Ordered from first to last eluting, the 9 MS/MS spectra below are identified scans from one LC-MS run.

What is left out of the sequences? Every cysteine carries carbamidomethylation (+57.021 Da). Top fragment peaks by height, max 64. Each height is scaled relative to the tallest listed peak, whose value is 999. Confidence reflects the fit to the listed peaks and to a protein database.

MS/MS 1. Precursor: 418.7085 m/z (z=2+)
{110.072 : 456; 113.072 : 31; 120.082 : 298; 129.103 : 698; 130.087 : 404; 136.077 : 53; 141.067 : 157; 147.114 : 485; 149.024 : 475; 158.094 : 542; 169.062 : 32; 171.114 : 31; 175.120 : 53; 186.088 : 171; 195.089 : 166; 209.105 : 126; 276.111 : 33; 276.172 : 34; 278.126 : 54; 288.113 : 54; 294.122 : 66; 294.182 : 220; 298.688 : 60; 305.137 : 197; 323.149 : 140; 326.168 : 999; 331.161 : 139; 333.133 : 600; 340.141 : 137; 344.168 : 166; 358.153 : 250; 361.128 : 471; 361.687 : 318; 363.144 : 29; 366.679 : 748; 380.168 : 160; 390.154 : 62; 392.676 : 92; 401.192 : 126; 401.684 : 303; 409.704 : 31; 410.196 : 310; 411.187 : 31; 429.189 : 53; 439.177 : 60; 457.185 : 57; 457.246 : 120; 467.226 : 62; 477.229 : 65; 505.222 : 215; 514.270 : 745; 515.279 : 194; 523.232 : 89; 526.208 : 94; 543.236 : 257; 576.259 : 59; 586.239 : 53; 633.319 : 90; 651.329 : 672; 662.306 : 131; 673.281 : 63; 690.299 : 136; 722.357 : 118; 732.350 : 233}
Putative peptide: NAHGYFK, firm, 99%
Modifications: none
Backbone bonds with an ion: 6 of 6
Assignments: 110.072 -> imm. H | 120.082 -> imm. F | 129.103 -> y1-H2O | 130.087 -> y1-NH3 | 136.077 -> imm. Y | 147.114 -> y1 | 158.094 -> a2 | 169.062 -> b2-NH3 | 186.088 -> b2 | 195.089 -> internal HG | 209.105 -> internal AH | 276.172 -> y2-H2O | 294.182 -> y2 | 305.137 -> b3-H2O | 323.149 -> b3 | 326.168 -> y5++ | 358.153 -> internal HGY | 361.687 -> y6++ | 363.144 -> b4-NH3 | 380.168 -> b4 | 409.704 -> prec-H2O++ | 410.196 -> prec-NH3++ | 429.189 -> internal AHGY | 457.246 -> y3 | 505.222 -> internal HGYF | 514.270 -> y4 | 526.208 -> b5-NH3 | 543.236 -> b5 | 651.329 -> y5 | 662.306 -> a6 | 673.281 -> b6-NH3 | 690.299 -> b6

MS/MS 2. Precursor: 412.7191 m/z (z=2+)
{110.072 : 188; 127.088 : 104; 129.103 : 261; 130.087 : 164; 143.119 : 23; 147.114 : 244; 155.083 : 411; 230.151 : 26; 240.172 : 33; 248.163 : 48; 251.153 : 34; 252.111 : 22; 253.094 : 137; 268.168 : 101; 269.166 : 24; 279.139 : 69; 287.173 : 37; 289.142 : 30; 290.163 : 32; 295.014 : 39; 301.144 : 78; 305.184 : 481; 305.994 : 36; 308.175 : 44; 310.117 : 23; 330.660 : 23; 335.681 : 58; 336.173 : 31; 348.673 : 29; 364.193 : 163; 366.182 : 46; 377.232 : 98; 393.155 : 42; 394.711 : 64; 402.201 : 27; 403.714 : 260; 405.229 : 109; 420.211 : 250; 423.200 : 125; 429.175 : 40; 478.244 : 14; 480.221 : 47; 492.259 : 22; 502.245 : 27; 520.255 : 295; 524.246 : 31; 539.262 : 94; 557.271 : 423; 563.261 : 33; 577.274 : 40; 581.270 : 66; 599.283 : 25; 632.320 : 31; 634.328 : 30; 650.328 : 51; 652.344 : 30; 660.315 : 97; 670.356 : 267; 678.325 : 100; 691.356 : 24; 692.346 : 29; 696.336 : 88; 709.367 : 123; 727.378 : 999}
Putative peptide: PGLHN[Deamidated]GTK, firm, 99%
Modifications: deamidation on N5
Backbone bonds with an ion: 7 of 7
Assignments: 110.072 -> imm. H | 127.088 -> a2 | 129.103 -> y1-H2O | 130.087 -> y1-NH3 | 147.114 -> y1 | 155.083 -> b2 | 230.151 -> y2-H2O | 240.172 -> a3 | 248.163 -> y2 | 251.153 -> internal LH | 253.094 -> internal HN[Deamidated] | 268.168 -> b3 | 279.139 -> y5++ | 287.173 -> y3-H2O | 289.142 -> b6++ | 305.184 -> y3 | 308.175 -> internal GLH | 310.117 -> internal HN[Deamidated]G | 330.660 -> b7-H2O++ | 335.681 -> y6++ | 364.193 -> y7++ | 366.182 -> internal LHN[Deamidated] | 377.232 -> a4 | 402.201 -> y4-H2O | 403.714 -> prec-H2O++ | 405.229 -> b4 | 420.211 -> y4 | 423.200 -> internal GLHN[Deamidated] | 492.259 -> a5 | 502.245 -> b5-H2O | 520.255 -> b5 | 539.262 -> y5-H2O | 557.271 -> y5 | 577.274 -> b6 | 650.328 -> a7 | 652.344 -> y6-H2O | 660.315 -> b7-H2O | 670.356 -> y6 | 678.325 -> b7 | 709.367 -> y7-H2O | 727.378 -> y7

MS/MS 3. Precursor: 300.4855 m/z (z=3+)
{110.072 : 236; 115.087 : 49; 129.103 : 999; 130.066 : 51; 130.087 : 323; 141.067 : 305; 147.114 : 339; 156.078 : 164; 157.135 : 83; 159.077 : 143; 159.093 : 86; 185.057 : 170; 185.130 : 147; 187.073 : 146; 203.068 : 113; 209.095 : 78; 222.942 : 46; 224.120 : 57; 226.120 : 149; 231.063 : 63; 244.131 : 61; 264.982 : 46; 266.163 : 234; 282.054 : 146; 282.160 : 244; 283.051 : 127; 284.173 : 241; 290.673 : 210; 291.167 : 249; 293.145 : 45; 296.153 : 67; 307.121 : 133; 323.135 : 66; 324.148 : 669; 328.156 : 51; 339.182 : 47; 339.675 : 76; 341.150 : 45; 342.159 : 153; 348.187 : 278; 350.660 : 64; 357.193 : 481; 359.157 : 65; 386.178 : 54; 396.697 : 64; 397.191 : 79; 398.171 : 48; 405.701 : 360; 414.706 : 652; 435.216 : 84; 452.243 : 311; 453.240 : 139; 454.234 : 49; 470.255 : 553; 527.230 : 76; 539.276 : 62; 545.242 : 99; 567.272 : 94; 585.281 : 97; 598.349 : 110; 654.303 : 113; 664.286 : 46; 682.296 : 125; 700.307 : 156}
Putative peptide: ADDKWHK, firm, 99%
Modifications: none
Backbone bonds with an ion: 6 of 6
Assignments: 110.072 -> imm. H | 129.103 -> y1-H2O | 130.087 -> y1-NH3 | 147.114 -> y1 | 159.077 -> a2 | 159.093 -> imm. W | 187.073 -> b2 | 266.163 -> y2-H2O | 284.173 -> y2 | 291.167 -> y4-NH3++ | 348.187 -> y5-H2O++ | 357.193 -> y5++ | 359.157 -> internal DDK | 405.701 -> y6-H2O++ | 414.706 -> y6++ | 452.243 -> y3-H2O | 470.255 -> y3 | 545.242 -> internal DDKW | 567.272 -> internal DKWH | 598.349 -> y4

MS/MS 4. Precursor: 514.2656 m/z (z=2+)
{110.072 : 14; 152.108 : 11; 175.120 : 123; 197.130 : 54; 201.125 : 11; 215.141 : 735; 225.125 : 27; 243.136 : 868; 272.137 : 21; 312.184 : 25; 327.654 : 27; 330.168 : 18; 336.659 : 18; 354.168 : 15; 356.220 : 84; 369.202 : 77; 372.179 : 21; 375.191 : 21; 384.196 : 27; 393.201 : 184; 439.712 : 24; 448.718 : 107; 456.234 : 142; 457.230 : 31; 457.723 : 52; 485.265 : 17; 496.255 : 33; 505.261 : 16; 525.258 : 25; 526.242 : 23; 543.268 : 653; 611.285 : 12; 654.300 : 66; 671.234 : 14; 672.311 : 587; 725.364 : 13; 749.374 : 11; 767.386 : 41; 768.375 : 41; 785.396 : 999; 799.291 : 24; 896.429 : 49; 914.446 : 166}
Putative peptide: LELESSGHR, firm, 99%
Modifications: none
Backbone bonds with an ion: 8 of 8
Assignments: 110.072 -> imm. H | 175.120 -> y1 | 215.141 -> a2 | 225.125 -> b2-H2O | 243.136 -> b2 | 272.137 -> y5++ | 312.184 -> y2 | 327.654 -> y6-H2O++ | 330.168 -> internal LES | 336.659 -> y6++ | 354.168 -> internal ELE-H2O | 356.220 -> b3 | 369.202 -> y3 | 372.179 -> internal ELE | 384.196 -> y7-H2O++ | 393.201 -> y7++ | 448.718 -> y8-H2O++ | 456.234 -> y4 | 457.723 -> y8++ | 485.265 -> b4 | 505.261 -> prec-H2O++ | 525.258 -> y5-H2O | 526.242 -> y5-NH3 | 543.268 -> y5 | 654.300 -> y6-H2O | 672.311 -> y6 | 767.386 -> y7-H2O | 768.375 -> y7-NH3 | 785.396 -> y7 | 896.429 -> y8-H2O | 914.446 -> y8

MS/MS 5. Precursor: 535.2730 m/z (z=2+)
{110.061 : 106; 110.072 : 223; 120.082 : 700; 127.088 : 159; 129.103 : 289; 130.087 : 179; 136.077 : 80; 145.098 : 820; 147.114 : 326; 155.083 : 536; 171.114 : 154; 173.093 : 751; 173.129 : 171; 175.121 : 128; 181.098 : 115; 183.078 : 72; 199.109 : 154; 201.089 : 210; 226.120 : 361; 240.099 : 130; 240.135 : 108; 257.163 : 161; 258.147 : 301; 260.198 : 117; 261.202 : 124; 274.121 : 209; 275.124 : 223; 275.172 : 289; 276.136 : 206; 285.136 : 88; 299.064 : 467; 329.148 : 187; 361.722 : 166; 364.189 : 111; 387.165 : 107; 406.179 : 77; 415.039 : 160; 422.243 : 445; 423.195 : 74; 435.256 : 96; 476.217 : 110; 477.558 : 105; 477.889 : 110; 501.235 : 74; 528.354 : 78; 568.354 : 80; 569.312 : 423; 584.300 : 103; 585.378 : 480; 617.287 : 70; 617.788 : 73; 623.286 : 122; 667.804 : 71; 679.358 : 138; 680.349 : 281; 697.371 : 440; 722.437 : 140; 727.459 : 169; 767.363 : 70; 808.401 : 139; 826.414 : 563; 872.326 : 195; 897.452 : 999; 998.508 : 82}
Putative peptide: ATAEQFFQK, firm, 99%
Modifications: none
Backbone bonds with an ion: 8 of 8
Assignments: 120.082 -> imm. F | 129.103 -> y1-H2O | 130.087 -> y1-NH3 | 145.098 -> a2 | 147.114 -> y1 | 155.083 -> b2-H2O | 173.093 -> b2 | 183.078 -> internal AE-H2O | 201.089 -> internal AE | 226.120 -> b3-H2O | 257.163 -> y2-H2O | 258.147 -> y2-NH3 | 275.172 -> y2 | 276.136 -> internal QF | 329.148 -> internal AEQ | 422.243 -> y3 | 476.217 -> internal AEQF | 501.235 -> b5 | 569.312 -> y4 | 680.349 -> y5-NH3 | 697.371 -> y5 | 808.401 -> y6-H2O | 826.414 -> y6 | 897.452 -> y7 | 998.508 -> y8

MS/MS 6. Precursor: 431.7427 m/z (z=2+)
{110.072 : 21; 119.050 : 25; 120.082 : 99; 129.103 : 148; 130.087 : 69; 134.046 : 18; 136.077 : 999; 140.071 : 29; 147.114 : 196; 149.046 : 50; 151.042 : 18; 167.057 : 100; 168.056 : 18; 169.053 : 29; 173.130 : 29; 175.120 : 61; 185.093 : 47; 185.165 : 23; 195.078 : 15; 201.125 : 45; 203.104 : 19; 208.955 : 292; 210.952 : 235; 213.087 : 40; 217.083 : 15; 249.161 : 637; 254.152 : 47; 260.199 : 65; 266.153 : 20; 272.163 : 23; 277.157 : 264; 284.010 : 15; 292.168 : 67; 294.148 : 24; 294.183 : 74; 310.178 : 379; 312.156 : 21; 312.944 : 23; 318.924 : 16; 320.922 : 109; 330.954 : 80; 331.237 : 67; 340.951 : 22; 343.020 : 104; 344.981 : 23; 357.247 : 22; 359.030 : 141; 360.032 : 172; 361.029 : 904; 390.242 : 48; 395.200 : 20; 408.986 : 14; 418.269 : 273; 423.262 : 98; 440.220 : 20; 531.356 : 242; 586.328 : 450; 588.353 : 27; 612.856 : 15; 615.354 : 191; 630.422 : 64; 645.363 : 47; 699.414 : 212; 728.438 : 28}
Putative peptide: YLYLYK, firm, 98%
Modifications: none
Backbone bonds with an ion: 5 of 5
Assignments: 129.103 -> y1-H2O | 130.087 -> y1-NH3 | 136.077 -> imm. Y | 147.114 -> y1 | 249.161 -> a2 | 277.157 -> b2 | 292.168 -> y2-H2O | 310.178 -> y2 | 390.242 -> internal LYL | 423.262 -> y3 | 440.220 -> b3 | 586.328 -> y4 | 699.414 -> y5

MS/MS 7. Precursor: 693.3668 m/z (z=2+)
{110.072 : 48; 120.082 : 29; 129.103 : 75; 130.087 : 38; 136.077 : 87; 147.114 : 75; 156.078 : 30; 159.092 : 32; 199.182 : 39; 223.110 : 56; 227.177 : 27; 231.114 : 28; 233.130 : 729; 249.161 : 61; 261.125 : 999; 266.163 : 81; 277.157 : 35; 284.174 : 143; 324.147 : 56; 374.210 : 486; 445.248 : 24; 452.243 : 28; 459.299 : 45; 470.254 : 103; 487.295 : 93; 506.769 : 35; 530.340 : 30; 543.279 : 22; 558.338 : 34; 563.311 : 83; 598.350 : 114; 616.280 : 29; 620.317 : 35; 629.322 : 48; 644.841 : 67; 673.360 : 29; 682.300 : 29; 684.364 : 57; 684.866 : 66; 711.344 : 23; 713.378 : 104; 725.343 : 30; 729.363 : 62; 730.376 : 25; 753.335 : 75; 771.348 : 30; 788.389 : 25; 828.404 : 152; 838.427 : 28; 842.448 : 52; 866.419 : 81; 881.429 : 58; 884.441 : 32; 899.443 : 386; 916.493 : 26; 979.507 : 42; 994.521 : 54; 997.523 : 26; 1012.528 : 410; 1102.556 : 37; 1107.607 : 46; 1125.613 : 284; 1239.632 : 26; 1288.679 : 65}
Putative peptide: PYILADDKWHK, firm, 99%
Modifications: none
Backbone bonds with an ion: 10 of 10
Assignments: 110.072 -> imm. H | 129.103 -> y1-H2O | 130.087 -> y1-NH3 | 136.077 -> imm. Y | 147.114 -> y1 | 159.092 -> imm. W | 199.182 -> internal IL-CO | 227.177 -> internal IL | 233.130 -> a2 | 249.161 -> internal YI-CO | 261.125 -> b2 | 266.163 -> y2-H2O | 277.157 -> internal YI | 284.174 -> y2 | 324.147 -> internal WH | 374.210 -> b3 | 452.243 -> y3-H2O | 459.299 -> a4 | 470.254 -> y3 | 487.295 -> b4 | 506.769 -> y8++ | 530.340 -> a5 | 558.338 -> b5 | 563.311 -> y9++ | 598.350 -> y4 | 620.317 -> b10++ | 644.841 -> y10++ | 673.360 -> b6 | 684.364 -> prec-H2O++ | 684.866 -> prec-H2O++ 13C | 713.378 -> y5 | 788.389 -> b7 | 828.404 -> y6 | 881.429 -> y7-H2O | 899.443 -> y7 | 994.521 -> y8-H2O | 1012.528 -> y8 | 1102.556 -> b9 | 1107.607 -> y9-H2O | 1125.613 -> y9 | 1239.632 -> b10 | 1288.679 -> y10

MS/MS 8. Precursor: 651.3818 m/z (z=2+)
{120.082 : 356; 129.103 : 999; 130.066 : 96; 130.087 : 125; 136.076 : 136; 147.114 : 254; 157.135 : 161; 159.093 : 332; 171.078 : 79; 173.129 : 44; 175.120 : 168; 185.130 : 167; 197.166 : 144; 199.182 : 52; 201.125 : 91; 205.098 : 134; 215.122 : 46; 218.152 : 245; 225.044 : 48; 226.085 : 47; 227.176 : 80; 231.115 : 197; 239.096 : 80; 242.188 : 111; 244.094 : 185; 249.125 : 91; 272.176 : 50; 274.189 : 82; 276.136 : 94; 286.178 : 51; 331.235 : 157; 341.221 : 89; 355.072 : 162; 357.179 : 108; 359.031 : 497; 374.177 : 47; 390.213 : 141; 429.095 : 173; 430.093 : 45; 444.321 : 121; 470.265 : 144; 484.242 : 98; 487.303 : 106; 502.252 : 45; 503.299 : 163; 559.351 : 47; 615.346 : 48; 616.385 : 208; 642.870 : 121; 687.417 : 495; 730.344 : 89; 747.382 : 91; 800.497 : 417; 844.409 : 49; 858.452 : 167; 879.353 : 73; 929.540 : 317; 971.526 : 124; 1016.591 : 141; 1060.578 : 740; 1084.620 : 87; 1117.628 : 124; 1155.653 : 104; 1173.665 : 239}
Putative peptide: KIMELQDILAK, firm, 99%
Modifications: none
Backbone bonds with an ion: 10 of 10
Assignments: 129.103 -> y1-H2O | 130.087 -> y1-NH3 | 147.114 -> y1 | 201.125 -> y2-NH3 | 218.152 -> y2 | 242.188 -> b2 | 331.235 -> y3 | 357.179 -> internal LQD | 374.177 -> internal IME | 444.321 -> y4 | 470.265 -> internal LQDI | 559.351 -> y5 | 615.346 -> b5 | 642.870 -> prec-NH3++ | 687.417 -> y6 | 800.497 -> y7 | 858.452 -> b7 | 929.540 -> y8 | 971.526 -> b8 | 1060.578 -> y9 | 1084.620 -> b9 | 1155.653 -> b10 | 1173.665 -> y10

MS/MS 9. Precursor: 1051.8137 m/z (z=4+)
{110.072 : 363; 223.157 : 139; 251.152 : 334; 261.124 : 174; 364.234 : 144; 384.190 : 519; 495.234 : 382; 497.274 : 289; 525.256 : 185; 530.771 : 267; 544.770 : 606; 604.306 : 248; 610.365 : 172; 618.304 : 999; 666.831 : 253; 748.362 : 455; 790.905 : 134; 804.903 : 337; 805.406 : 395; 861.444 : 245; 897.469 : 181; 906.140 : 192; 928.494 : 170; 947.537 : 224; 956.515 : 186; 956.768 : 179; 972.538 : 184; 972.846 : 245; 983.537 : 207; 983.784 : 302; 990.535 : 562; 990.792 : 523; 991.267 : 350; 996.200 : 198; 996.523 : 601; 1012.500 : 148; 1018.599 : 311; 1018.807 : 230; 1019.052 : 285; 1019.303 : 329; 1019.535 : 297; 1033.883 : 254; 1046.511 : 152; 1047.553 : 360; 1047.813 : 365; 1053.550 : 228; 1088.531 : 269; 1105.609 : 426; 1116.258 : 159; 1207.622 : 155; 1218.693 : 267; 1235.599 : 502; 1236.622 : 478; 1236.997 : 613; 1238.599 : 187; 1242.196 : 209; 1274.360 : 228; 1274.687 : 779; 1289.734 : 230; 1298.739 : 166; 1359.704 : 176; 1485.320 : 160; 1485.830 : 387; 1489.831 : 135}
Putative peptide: SGSHRPHTEVFPYILADDKWHKLSLAISASHLILHID, good, 90%
Modifications: none
Backbone bonds with an ion: 16 of 36
Assignments: 110.072 -> imm. H | 223.157 -> internal HL-CO | 251.152 -> internal HL | 261.124 -> internal PY | 364.234 -> internal HLI | 384.190 -> y3 | 495.234 -> b9++ | 497.274 -> y4 | 525.256 -> b5 | 544.770 -> b10++ | 604.306 -> b6-H2O | 610.365 -> y5 | 618.304 -> b11++ | 666.831 -> b12++ | 748.362 -> b13++ | 804.903 -> b14++ | 805.406 -> b14++ 13C | 861.444 -> b15++ | 947.537 -> y8 | 1033.883 -> b27+++ | 1047.553 -> prec-NH3++++ | 1047.813 -> prec-NH3++++ 13C | 1088.531 -> b10 | 1105.609 -> y10 | 1218.693 -> y11 | 1235.599 -> b11 | 1274.360 -> b34+++ | 1274.687 -> b34+++ 13C | 1289.734 -> y12 | 1485.320 -> y26++ | 1485.830 -> y26++ 13C | 1489.831 -> y14

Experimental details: The sample was taken from Homo sapiens. Fragmentation type: HCD.